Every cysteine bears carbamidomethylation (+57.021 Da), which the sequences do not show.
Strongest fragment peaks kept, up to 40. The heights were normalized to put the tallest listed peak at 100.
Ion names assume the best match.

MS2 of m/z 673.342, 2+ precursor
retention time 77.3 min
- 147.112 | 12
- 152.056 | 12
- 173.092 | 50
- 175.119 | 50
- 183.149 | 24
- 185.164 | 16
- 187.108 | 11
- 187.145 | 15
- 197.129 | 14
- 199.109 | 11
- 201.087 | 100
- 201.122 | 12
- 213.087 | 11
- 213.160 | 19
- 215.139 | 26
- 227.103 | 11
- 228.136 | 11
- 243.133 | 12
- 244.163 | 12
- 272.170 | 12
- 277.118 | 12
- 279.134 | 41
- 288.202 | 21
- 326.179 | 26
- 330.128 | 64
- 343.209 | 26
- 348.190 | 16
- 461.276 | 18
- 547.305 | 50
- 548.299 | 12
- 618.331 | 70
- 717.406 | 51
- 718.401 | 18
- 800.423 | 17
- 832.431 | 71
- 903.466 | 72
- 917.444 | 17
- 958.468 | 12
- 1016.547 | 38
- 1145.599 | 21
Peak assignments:
175.119 → y1
343.209 → y3
547.305 → y5
618.331 → y6
717.406 → y7
832.431 → y8
903.466 → y9
1016.547 → y10
1145.599 → y11
201.087 → b2
330.128 → b3
326.179 → y3-NH3
173.092 → a2
215.139 → EL-CO internal
228.136 → VAG internal
243.133 → EL internal
Putative IDs:
1. AEELADVAGFPAR, probability 99%
Modifications: none
Theoretical neutral mass: 1344.6674 Da
Explained intensity: 66%
Bonds covered: 9 of 12
From protein: Carbon-monoxide dehydrogenase, large subunt (coxL, Q1LRH6)
Protein positions: 432-444
Precursor neutral mass: 1344.669 Da

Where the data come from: The sample was prepared from Cupriavidus metallidurans CH34. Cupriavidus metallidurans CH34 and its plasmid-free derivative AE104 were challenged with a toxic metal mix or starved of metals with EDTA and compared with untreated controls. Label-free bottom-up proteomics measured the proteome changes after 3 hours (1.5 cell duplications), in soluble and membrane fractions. Conditions of this sample: medium: Tris-buffered mineral salt medium with sodium gluconate. The digesting enzyme was trypsin. Measured on Orbitrap Exploris 480 (HCD).